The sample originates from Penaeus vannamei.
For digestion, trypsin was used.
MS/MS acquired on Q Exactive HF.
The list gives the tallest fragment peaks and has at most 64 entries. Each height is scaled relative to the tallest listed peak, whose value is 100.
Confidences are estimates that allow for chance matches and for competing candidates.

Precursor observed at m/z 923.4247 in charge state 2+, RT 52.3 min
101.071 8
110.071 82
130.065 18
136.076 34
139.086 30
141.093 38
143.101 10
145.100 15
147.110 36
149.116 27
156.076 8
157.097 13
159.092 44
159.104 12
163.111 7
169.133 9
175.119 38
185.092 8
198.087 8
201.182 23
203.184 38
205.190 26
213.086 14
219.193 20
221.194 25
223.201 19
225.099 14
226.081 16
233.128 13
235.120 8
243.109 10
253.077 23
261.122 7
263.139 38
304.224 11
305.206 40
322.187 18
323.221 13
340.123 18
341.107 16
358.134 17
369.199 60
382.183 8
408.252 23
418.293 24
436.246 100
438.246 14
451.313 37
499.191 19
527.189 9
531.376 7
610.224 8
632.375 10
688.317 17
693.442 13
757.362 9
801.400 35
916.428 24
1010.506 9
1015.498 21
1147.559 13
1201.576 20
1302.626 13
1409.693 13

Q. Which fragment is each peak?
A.
y1	175.119
y3	369.199
y6	688.317
y7	801.400
y8	916.428
y9	1015.498
y10	1201.576
y11	1302.626
b2	243.109
b3	358.134
b2-H2O	225.099
b2-NH3	226.081
b3-H2O	340.123
b3-NH3	341.107
b4-NH3	527.189
a1	101.071
H immonium	110.071
W immonium	159.092

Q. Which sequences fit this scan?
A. QNDWTWVDLGFDGHR
Confidence in the match: very strong, 99%